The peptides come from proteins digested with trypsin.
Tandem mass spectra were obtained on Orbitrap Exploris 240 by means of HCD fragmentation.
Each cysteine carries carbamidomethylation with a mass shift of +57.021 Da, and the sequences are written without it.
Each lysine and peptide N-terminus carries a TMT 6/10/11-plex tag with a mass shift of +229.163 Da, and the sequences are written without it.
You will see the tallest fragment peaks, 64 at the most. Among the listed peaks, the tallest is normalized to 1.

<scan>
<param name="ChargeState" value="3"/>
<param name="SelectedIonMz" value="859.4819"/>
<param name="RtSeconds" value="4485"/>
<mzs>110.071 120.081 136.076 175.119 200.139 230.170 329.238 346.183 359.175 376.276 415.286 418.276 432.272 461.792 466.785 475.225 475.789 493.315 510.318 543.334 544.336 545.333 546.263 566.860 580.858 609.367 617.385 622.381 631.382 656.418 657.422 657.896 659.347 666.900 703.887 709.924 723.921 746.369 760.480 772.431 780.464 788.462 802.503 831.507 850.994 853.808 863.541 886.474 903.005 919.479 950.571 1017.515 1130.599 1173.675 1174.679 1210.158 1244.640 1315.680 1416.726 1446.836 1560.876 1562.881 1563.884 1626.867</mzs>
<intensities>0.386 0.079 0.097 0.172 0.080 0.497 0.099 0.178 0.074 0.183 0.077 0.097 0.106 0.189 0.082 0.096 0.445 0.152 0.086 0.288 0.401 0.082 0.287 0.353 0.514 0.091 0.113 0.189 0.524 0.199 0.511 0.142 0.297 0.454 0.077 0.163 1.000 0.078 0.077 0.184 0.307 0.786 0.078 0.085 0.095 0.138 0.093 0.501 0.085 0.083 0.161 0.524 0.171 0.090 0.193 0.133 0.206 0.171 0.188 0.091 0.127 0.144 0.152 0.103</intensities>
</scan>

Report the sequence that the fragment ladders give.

Precursor m/z 859.4819 at 3+ works out to 2575.424 Da neutral mass.

For the y series, read from the C-terminus and start from water plus a proton (19.018):
y1 175.119: +156.101 = R
y3 346.183: +171.064 = tentatively G + N, order unknown
y4 475.225: +129.042 = E
y5 546.263: +71.038 = A
y6 659.347: +113.084 = L/I
y7 772.431: +113.084 = L/I
y8 886.474: +114.043 = N
y9 1017.515: +131.041 = M
y10 1130.599: +113.084 = L/I
y11 1244.640: +114.041 = N
y12 1315.680: +71.040 = A
y13 1416.726: +101.046 = T
y15 1626.867: +210.141 = tentatively L/I + P, order unknown
Delta mass, final y ion to intact peptide (MH+): 949.56 = a gap (residues unknown)

b ions in order from the N-terminus, measured from a proton (1.007):
b? 863.541: +862.534 = a gap (residues unknown)
b? 950.571: +87.030 = S
b? 1446.836: +496.265 = a gap (residues unknown)

So far the sequence reads [862.534 Da]S[210.141 Da]TANLMNLLAE[171.064 Da]R, with masses in place of the unread parts. Each L may be isoleucine.

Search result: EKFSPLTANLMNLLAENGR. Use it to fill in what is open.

862.534 = [+229.1629]-EK[+229.1629]F (calculated 862.532)
210.141 = PL (calculated 210.137)
171.064 = NG (calculated 171.064)
Its calculated mass is 2575.420 Da, and the precursor gives 2575.424.

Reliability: 98%
Fragment matches: 175.12 = y1, 346.18 = y3, 475.23 = y4, 546.26 = y5, 659.35 = y6, 772.43 = y7, 886.47 = y8, 1017.52 = y9, 1130.60 = y10, 1244.64 = y11, 1315.68 = y12, 1416.73 = y13, 1626.87 = y15, 863.54 = b3, 432.27 = b3 2+, 950.57 = b4, 475.79 = b4 2+, 580.86 = b6 2+, 631.38 = b7 2+, 666.90 = b8 2+, 1446.84 = b9, 723.92 = b9 2+, 780.46 = b10 2+, 903.01 = b12 2+, 466.79 = b4-H2O 2+, 622.38 = b7-H2O 2+, 657.90 = b8-H2O 2+, 853.81 = precursor-NH3 3+, 359.18 = internal NLM, 120.08 = immonium F, 230.17 = cleaved tag